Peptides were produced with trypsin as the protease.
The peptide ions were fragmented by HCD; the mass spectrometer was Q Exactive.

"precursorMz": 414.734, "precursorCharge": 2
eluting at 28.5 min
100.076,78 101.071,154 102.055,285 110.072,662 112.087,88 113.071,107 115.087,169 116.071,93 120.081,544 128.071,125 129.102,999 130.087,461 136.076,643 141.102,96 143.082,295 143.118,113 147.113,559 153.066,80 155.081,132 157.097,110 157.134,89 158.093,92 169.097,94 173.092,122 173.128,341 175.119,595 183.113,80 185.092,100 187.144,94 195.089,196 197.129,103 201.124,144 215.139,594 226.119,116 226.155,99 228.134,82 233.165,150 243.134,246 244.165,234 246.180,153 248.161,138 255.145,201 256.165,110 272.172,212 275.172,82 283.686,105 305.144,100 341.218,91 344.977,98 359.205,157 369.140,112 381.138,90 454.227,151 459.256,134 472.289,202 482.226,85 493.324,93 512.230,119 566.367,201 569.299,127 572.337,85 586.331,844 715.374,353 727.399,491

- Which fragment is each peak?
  [(102.06, "immonium E"), (112.09, "immonium R-17"), (158.09, "y1-17"), (175.12, "y1"), (215.14, "a2"), (228.13, "y4-17(2+)"), (243.13, "b2"), (255.15, "y2-17"), (272.17, "y2"), (359.21, "y3"), (472.29, "y4"), (569.30, "y5-17"), (586.33, "y5"), (715.37, "y6")]

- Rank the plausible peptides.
  LENLSPR (99%)

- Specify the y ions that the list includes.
  y1, y2, y3, y4, y5 and y6.

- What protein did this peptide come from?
  Protein valois (vls, Q9VIP8), residues 42 to 48 (not unique: other genes encoding it, 1).